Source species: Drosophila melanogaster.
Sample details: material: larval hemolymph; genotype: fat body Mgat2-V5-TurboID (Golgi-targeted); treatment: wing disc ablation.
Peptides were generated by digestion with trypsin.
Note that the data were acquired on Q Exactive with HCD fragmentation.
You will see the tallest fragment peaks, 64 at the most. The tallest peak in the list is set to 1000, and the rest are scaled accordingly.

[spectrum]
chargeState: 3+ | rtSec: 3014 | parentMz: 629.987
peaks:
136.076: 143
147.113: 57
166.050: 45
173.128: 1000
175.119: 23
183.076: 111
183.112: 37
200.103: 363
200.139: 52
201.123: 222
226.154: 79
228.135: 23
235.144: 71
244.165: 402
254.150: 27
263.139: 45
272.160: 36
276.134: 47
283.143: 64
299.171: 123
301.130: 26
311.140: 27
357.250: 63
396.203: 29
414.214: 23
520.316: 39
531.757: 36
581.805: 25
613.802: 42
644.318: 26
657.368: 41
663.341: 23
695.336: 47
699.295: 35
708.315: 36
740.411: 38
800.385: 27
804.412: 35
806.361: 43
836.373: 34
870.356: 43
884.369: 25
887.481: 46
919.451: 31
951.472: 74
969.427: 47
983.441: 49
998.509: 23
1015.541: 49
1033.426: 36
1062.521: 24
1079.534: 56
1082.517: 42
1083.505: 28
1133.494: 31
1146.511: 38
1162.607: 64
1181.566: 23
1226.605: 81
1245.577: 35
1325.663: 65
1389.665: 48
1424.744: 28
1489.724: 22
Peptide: SIAQVYFQFM(ox)HYLPK 99%
PTMs: oxidation on M10
Calculated monoisotopic mass: 1886.9389 Da
Intensity explained: 81%
Backbone bonds with an ion: 12 of 14
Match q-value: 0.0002
Protein match: Larval serum protein 1 beta chain (Lsp1beta, P11996)
Location: 491-505
Species: Drosophila melanogaster
Observed mass: 1886.939 Da
Stretches of unproven order: S1-I2, Q4-V5
Assignments: 136.076 = immonium Y, 147.113 = y1, 173.128 = a2, 183.112 = b2-H2O, 200.103 = internal-AQ, 200.139 = internal-QV-CO, 201.123 = b2, 226.154 = y2-H2O, 228.135 = internal-QV, 235.144 = internal-VY-CO, 244.165 = y2, 254.150 = b3-H2O, 263.139 = internal-VY, 272.160 = b3, 276.134 = internal-FQ, 283.143 = internal-YF-CO, 299.171 = internal-AQV, 301.130 = internal-HY, 311.140 = internal-YF, 357.250 = y3, 414.214 = internal-HYL, 520.316 = y4, 531.757 = y8-NH3(2+), 581.805 = y9-CH4SO(2+), 613.802 = y9(2+), 657.368 = y5, 663.341 = y10-CH4SO(2+), 695.336 = y10(2+), 740.411 = y6-CH4SO, 800.385 = y12-NH3(2+), 804.412 = y6, 887.481 = y7-CH4SO, 951.472 = y7, 1015.541 = y8-CH4SO, 1079.534 = y8, 1162.607 = y9-CH4SO, 1226.605 = y9, 1325.663 = y10-CH4SO, 1389.665 = y10, 1424.744 = y11-CH4SO